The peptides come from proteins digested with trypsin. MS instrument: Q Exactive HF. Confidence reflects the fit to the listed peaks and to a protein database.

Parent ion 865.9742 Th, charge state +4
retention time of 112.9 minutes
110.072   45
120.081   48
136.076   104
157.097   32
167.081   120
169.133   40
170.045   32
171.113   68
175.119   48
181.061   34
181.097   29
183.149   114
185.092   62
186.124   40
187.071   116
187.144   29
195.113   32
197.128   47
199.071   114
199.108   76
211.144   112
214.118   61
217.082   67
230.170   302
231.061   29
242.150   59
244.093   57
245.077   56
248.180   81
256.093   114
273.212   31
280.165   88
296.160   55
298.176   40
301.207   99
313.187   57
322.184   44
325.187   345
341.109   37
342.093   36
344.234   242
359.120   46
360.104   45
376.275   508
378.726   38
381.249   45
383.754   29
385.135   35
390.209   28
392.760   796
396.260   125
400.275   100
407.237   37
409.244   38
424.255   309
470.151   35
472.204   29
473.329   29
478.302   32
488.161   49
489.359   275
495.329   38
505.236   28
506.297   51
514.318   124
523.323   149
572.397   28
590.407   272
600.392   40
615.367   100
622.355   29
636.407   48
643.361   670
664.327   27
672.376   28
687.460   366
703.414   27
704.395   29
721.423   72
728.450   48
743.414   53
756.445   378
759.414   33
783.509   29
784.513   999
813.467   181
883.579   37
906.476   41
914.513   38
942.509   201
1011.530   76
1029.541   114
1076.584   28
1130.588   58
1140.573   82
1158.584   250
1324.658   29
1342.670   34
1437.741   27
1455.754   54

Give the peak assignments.
157.097 → int. PS-CO
167.081 → int. PS-H2O
169.133 → int. VP-CO
171.113 → int. IG
181.097 → int. PT-H2O
183.149 → int. LP-CO
185.092 → int. PS
186.124 → int. VN-CO
187.071 → int. GE
195.113 → int. PP
197.128 → int. VP
199.071 → int. ES-H2O
199.108 → int. PT
211.144 → int. LP
214.118 → int. VN
217.082 → int. ES
230.170 → whole tag
231.061 → int. DD
242.150 → int. IQ
244.093 → int. NE
245.077 → int. DE
273.212 → a1
280.165 → int. PSL-H2O
296.160 → int. PPT
298.176 → int. PSL
301.207 → b1
313.187 → int. NVV
325.187 → int. PLN
342.093 → int. DDE-H2O
344.234 → y4^2
359.120 → int. QDD
360.104 → int. DDE
376.275 → y1
383.754 → y5-H2O^2
392.760 → y5^2
400.275 → b2
409.244 → int. PPTI
424.255 → int. PLNV
472.204 → int. IQDD
488.161 → int. QDDE
489.359 → y2
514.318 → b3
523.323 → int. PLNVV
572.397 → y3-H2O
590.407 → y3
615.367 → a4
622.355 → int. PSLPLN
636.407 → int. PLNVVI
643.361 → b4
687.460 → y4
728.450 → a5
756.445 → b5
784.513 → y5
813.467 → b6
883.579 → y6
914.513 → a7
942.509 → b7
1011.530 → b8-H2O
1029.541 → b8
1130.588 → a9
1140.573 → b9-H2O
1158.584 → b9
1324.658 → b11-H2O
1342.670 → b11
1437.741 → b12-H2O
1455.754 → b12

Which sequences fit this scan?
[+229.1629]-AVNEIGESEPSLPLNVVIQDDEVPPTIK[+229.1629] (0.99)

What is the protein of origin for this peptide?
Titin (TTN, A0A5F5PKC5), residues 16261 to 16288.

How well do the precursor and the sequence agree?
Calc. m/z 865.9761, error -2.2 ppm.

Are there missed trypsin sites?
It has none.